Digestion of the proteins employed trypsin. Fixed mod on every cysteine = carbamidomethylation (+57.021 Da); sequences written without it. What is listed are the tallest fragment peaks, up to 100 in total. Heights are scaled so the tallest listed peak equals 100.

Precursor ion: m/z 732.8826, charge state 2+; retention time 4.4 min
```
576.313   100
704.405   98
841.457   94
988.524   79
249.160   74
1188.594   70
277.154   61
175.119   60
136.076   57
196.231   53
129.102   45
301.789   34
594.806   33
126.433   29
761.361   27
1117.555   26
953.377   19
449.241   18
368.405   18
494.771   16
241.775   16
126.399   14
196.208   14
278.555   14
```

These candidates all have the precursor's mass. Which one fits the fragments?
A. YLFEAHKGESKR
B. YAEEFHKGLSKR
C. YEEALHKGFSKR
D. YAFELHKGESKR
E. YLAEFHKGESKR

Chosen: E (YLAEFHKGESKR). b and y ions matched in the spectrum: 8 for A, 1 for B, 1 for C, 5 for D and 11 for E.

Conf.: very high, 99%
Fragment annotation: 136.076 immonium Y, 175.119 y(1), 249.160 a(2), 277.154 b(2), 494.771 y(8)(2+), 576.313 y(5), 594.806 y(10)(2+), 704.405 y(6), 761.361 b(6), 841.457 y(7), 988.524 y(8), 1117.555 y(9), 1188.594 y(10)